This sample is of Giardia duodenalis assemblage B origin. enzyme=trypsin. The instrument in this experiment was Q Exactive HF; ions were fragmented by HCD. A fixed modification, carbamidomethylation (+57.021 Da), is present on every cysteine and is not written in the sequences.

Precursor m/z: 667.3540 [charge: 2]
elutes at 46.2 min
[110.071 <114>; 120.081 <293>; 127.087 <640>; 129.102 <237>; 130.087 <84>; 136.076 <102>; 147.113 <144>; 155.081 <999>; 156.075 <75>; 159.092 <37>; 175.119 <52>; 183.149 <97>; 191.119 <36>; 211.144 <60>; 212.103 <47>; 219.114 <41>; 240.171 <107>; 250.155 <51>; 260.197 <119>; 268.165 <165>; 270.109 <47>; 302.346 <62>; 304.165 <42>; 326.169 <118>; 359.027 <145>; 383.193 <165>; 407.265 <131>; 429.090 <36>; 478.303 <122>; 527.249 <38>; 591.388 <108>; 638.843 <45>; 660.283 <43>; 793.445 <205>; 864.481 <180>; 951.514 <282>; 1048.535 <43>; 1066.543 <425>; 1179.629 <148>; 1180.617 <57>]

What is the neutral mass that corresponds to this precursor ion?
By the relation M = (m/z − 1.00728) × 2, M is 1332.693 Da.

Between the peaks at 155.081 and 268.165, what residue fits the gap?
They sit 113.084 apart, and that matches leucine or isoleucine (L/I) (residue mass 113.084).

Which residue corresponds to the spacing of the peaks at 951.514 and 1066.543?
The gap equals 115.029 and corresponds to aspartate (D), which has a residue mass of 115.027.

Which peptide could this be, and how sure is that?
GPLDSASDLAFLK
Confidence: near certain

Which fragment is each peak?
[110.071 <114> unknown; 120.081 <293> imm(F); 127.087 <640> a2+; 129.102 <237> y1-H2O+; 130.087 <84> y1-NH3+; 136.076 <102> unknown; 147.113 <144> y1+; 155.081 <999> b2+; 156.075 <75> unknown; 159.092 <37> unknown; 175.119 <52> unknown; 183.149 <97> internal PL-CO; 191.119 <36> internal AF-CO; 211.144 <60> internal PL; 212.103 <47> unknown; 219.114 <41> internal AF; 240.171 <107> a3+; 250.155 <51> b3-H2O+; 260.197 <119> y2+; 268.165 <165> b3+; 270.109 <47> unknown; 302.346 <62> unknown; 304.165 <42> unknown; 326.169 <118> internal PLD; 359.027 <145> unknown; 383.193 <165> b4+; 407.265 <131> y3+; 429.090 <36> unknown; 478.303 <122> y4+; 527.249 <38> unknown; 591.388 <108> y5+; 638.843 <45> y12++; 660.283 <43> unknown; 793.445 <205> y7+; 864.481 <180> y8+; 951.514 <282> y9+; 1048.535 <43> y10-H2O+; 1066.543 <425> y10+; 1179.629 <148> y11+; 1180.617 <57> unknown]

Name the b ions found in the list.
b2, b3 and b4.

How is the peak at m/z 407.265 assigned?
The ion y3+ accounts for m/z 407.265: the last 3 residues (FLK), charge 1+.

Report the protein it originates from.
Inosine-uridine nucleoside N-ribohydrolase (QR46_3645, A0A132NQQ3), residues 74 to 86.